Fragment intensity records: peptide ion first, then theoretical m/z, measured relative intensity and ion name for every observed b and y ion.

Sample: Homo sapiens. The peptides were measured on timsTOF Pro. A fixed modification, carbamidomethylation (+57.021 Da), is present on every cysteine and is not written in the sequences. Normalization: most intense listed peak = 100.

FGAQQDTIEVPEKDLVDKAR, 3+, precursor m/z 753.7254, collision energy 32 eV
374.251=38 <y3>;
404.193=35 <b4>;
408.732=49 <y7(2+)>;
489.278=40 <y4>;
537.301=45 <y9(2+)>;
585.828=90 <y10(2+)>;
588.346=39 <y5>;
635.362=41 <y11(2+)>;
647.278=23 <b6>;
699.883=44 <y12(2+)>;
701.430=12 <y6>;
748.326=36 <b7>;
756.425=54 <y13(2+)>;
806.949=32 <y14(2+)>;
816.457=11 <y7>;
861.410=44 <b8>;
864.462=49 <y15(2+)>;
928.492=100 <y16(2+)>;
944.552=30 <y8>;
990.453=27 <b9>;
992.521=11 <y17(2+)>;
1007.510=41 <b18(2+)>;
1028.039=36 <y18(2+)>;
1056.550=63 <y19(2+)>;
1170.648=50 <y10>;
1269.716=42 <y11>

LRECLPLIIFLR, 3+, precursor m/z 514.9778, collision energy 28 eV
280.136=20 <b4(2+)>;
336.679=37 <b5(2+)>;
399.235=49 <b3>;
435.271=63 <y3>;
436.292=46 <y7(2+)>;
548.355=82 <y4>;
559.266=59 <b4>;
661.440=42 <y5>;
672.350=100 <b5>;
774.524=11 <y6>;
871.576=44 <y7>;
882.487=21 <b7>;
984.660=30 <y8>;
995.571=22 <b8>

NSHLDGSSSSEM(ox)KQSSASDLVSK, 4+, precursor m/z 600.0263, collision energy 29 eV
648.356=100 <y6>;
711.306=57 <b7>;
719.393=43 <y7>;
800.380=66 <y15(2+)>;
806.425=50 <y8>;
893.457=62 <y9>;
1021.516=39 <y10>

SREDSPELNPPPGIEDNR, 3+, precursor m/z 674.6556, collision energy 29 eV
289.162=10 <y2>;
400.698=16 <y7(2+)>;
401.172=28 <b7(2+)>;
404.189=18 <y3>;
449.225=36 <y8(2+)>;
457.714=13 <b8(2+)>;
488.210=10 <b4>;
497.751=100 <y9(2+)>;
514.736=42 <b9(2+)>;
533.231=19 <y4>;
554.773=23 <y10(2+)>;
563.262=15 <b10(2+)>;
575.242=20 <b5>;
611.789=8 <b11(2+)>;
703.337=25 <y6>;
800.390=14 <y7>;
801.337=39 <b7>;
825.392=10 <y15(2+)>;
889.913=14 <y16(2+)>;
897.442=17 <y8>;
914.421=13 <b8>;
924.424=13 <b17(2+)>;
994.495=18 <y9>;
1028.464=27 <b9>;
1125.517=5 <b10>

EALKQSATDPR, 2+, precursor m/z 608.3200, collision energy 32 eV
272.172=37 <y2>;
314.171=53 <b3>;
646.315=29 <y6>;
657.357=38 <b6>;
728.394=35 <b7>;
774.374=100 <y7>;
944.468=14 <b9>

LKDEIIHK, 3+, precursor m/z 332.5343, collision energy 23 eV
284.172=50 <y2>;
441.756=100 <y7(2+)>;
486.256=37 <b4>;
639.382=42 <y5>;
754.409=58 <y6>

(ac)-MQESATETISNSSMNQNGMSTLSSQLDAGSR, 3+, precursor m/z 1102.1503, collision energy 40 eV
319.172=71 <y3>;
390.210=98 <y4>;
431.159=80 <b3>;
505.237=58 <y5>;
518.192=30 <b4>;
589.229=70 <b5>;
618.321=100 <y6>;
690.276=51 <b6>;
746.379=55 <y7>;
833.411=44 <y8>;
920.443=59 <y9>;
1033.527=19 <y10>;
1092.984=66 <y21(2+)>;
1120.483=48 <b10>;
1136.500=86 <y22(2+)>;
1394.130=37 <y27(2+)>

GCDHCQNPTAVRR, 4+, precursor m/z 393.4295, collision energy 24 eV
350.217=84 <y6(2+)>;
407.238=93 <y7(2+)>;
551.283=100 <y9(2+)>;
630.176=43 <b5>;
758.234=81 <b6>